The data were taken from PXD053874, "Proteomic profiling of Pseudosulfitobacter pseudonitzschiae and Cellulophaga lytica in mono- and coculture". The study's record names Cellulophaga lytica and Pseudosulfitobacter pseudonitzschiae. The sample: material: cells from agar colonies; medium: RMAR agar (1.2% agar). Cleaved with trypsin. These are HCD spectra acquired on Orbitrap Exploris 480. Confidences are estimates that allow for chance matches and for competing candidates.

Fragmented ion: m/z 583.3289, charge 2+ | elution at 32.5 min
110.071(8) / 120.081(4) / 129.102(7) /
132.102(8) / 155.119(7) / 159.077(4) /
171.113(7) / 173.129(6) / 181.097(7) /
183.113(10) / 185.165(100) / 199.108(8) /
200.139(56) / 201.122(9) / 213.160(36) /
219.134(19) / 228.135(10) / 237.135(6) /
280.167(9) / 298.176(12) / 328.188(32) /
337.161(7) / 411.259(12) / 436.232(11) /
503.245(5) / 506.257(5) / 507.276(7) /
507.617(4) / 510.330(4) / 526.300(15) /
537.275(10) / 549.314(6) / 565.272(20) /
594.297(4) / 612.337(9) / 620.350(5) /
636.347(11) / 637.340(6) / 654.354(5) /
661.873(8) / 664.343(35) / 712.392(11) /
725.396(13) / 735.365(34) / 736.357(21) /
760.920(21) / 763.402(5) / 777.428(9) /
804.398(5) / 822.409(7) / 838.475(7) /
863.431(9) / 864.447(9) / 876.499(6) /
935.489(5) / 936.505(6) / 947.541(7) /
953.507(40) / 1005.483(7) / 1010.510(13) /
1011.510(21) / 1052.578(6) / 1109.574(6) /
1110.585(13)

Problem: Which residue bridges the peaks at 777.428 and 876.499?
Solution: The spacing comes out at 99.071. That corresponds to valine (V), residue mass 99.068.

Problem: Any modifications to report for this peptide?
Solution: Nope.

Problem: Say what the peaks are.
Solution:
imm H	110.071
y1	132.102
int(AS)	159.077
int(VA)	171.113
a2	185.165
y2-H2O	201.122
b2	213.160
y2	219.134
int(HV)	237.135
b3	328.188
int(AQH)	337.161
int(AQHV)	436.232
y5	526.300
y6-H2O	636.347
y6-NH3	637.340
y6	654.354
y7	725.396
b7	777.428
y8	838.475
b8	876.499
y9-H2O	935.489
b9	947.541
y9	953.507
y10	1052.578

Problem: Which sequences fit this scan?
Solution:
- LVDLAQHVASL: good, 90%

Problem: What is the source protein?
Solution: Glyceraldehyde-3-phosphate dehydrogenase (Celly_2598, F0R9S0, Cellulophaga lytica), residues 323 to 333.

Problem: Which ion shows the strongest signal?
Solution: The peak at m/z 185.165 is the ion a2, which here means the first 2 residues (LV), charge 1+, minus CO.

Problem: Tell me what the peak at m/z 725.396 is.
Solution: It is y7 at m/z 725.396: the last 7 residues (AQHVASL), charge 1+.

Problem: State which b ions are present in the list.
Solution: b2, b3, b7, b8 and b9.